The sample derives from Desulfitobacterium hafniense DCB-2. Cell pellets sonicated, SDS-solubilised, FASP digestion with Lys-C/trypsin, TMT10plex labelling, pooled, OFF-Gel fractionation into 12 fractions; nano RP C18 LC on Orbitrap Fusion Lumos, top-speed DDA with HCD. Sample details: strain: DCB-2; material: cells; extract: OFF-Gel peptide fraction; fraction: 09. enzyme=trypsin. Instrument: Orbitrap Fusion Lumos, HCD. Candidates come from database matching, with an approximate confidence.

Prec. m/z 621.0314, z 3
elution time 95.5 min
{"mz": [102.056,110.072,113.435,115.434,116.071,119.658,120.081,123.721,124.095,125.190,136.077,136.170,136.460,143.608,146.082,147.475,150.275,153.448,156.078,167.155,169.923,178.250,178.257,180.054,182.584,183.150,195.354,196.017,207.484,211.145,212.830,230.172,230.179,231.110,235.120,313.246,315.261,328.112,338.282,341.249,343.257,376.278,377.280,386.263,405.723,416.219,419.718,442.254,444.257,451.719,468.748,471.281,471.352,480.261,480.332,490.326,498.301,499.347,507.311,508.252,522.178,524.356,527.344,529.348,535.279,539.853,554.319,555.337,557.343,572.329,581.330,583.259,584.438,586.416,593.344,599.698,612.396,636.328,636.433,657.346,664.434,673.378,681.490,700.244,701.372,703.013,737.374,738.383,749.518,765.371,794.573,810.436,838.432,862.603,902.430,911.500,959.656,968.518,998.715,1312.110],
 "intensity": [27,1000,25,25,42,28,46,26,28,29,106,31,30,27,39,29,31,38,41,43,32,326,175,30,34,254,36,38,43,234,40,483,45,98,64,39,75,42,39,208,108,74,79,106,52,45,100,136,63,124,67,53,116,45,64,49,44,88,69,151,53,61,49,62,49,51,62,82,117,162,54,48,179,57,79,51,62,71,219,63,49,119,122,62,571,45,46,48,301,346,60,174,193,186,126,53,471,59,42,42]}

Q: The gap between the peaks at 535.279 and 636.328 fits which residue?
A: Peak-to-peak difference 101.049; matches threonine (T), residue mass 101.048.

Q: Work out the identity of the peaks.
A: y(3)+ +K(tmt)IF 636.433, y(4)+ +L 749.518, y(5)+ +L 862.603, y(6)+ +P 959.656, y(6)++ 480.332, b(3)+ +(tmt)-M(ox)GT 535.279, b(4)+ +T 636.328, b(5)+ +E 765.371, b(6)+ +H 902.430, b(6)++ 451.719, b(2)-H2O+ 416.219, b(3)-CH4SO+ 471.281, b(4)-CH4SO+ 572.329, b(5)-CH4SO+ 701.372, b(6)-CH4SO+ 838.432, a(5)+ 737.374, p-CH4SO+++ 599.698, LLK(tmt) internal 584.438, PLLK(tmt) internal 681.490, PLLK(tmt)I internal 794.573, immonium E 102.056, immonium H 110.072, immonium F 120.081, intact tag 230.172

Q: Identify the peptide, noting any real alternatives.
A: (tmt)-M(ox)GTTEHPLLK(tmt)IF
Match confidence: 99%
Runners-up: nothing close

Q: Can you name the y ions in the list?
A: y3, y4, y5 and y6.